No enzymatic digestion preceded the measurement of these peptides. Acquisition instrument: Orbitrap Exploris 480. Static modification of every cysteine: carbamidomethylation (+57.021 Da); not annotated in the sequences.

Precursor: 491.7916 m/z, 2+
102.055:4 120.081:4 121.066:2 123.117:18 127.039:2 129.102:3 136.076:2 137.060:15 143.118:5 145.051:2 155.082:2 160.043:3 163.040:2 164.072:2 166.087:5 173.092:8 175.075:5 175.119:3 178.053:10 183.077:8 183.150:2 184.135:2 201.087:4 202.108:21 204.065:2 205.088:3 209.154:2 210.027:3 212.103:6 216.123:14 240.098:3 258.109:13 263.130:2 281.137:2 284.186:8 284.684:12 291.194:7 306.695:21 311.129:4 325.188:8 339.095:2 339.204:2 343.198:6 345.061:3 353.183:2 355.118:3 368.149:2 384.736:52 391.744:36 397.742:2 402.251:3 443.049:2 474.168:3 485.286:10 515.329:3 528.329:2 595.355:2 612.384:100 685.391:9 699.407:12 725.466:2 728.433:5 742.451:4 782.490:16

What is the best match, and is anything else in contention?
{"EAGLPLQVR": 0.90}

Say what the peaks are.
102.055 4 a1
120.081 4 ?
121.066 2 ?
123.117 18 ?
127.039 2 ?
129.102 3 ?
136.076 2 ?
137.060 15 ?
143.118 5 ?
145.051 2 ?
155.082 2 ?
160.043 3 ?
163.040 2 ?
164.072 2 ?
166.087 5 ?
173.092 8 a2
175.075 5 ?
175.119 3 y1
178.053 10 ?
183.077 8 b2-H2O
183.150 2 ?
184.135 2 ?
201.087 4 b2
202.108 21 ?
204.065 2 ?
205.088 3 ?
209.154 2 ?
210.027 3 ?
212.103 6 ?
216.123 14 ?
240.098 3 b3-H2O
258.109 13 b3
263.130 2 ?
281.137 2 ?
284.186 8 ?
284.684 12 ?
291.194 7 ?
306.695 21 y5^2+
311.129 4 ?
325.188 8 ?
339.095 2 ?
339.204 2 internal-PLQ
343.198 6 ?
345.061 3 ?
353.183 2 b4-H2O
355.118 3 ?
368.149 2 ?
384.736 52 ?
391.744 36 y7^2+
397.742 2 ?
402.251 3 y3
443.049 2 ?
474.168 3 ?
485.286 10 ?
515.329 3 y4
528.329 2 ?
595.355 2 y5-NH3
612.384 100 y5
685.391 9 ?
699.407 12 ?
725.466 2 y6
728.433 5 ?
742.451 4 ?
782.490 16 y7

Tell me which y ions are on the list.
y1, y3, y4, y5, y6 and y7.

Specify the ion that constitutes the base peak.
The peak at m/z 612.384 is assigned to y5, which represents the last 5 residues (PLQVR), charge 1+.

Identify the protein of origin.
Chromogranin-A (CHGA, P10645), residues 404 to 412.